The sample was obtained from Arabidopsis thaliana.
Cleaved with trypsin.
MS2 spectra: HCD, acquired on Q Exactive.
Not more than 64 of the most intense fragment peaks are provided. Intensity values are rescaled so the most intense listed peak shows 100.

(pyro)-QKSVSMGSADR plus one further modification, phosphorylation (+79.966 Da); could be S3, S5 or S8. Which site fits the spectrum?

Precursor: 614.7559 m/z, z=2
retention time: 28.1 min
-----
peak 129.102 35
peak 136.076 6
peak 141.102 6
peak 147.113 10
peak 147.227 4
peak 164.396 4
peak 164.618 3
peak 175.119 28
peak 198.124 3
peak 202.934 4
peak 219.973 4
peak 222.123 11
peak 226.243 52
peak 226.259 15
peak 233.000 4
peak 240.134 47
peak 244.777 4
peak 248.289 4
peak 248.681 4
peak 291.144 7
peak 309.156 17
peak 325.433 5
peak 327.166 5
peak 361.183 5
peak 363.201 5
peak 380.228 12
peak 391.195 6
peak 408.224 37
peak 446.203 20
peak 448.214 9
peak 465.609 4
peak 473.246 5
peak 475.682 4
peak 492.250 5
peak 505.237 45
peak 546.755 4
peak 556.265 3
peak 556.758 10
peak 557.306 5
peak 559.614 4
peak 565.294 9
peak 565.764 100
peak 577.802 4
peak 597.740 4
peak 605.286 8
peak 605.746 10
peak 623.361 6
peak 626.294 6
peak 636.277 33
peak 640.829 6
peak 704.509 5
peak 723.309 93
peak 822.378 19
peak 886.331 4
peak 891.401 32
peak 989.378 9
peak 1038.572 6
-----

Take y7 at 723.309 and y8 at 822.378: this evidence fits S3 and not S5. What is seen for y5 at 505.237, y6 at 636.277 and y7 at 723.309 fits S3 and does not fit S8. Site assignment: S3 ((pyro)-QKS(ph)VSMGSADR).

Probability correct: 99%
Interpreted peaks: 175.119 = y1; 222.123 = b2-H2O; 240.134 = b2; 309.156 = b3-H3PO4; 361.183 = y3; 408.224 = b4-H3PO4; 446.203 = y9-H3PO4++; 448.214 = y4; 505.237 = y5; 565.764 = precursor-H3PO4++; 605.746 = precursor-H2O++; 626.294 = b6-H3PO4; 636.277 = y6; 723.309 = y7; 822.378 = y8; 891.401 = y9-H3PO4; 989.378 = y9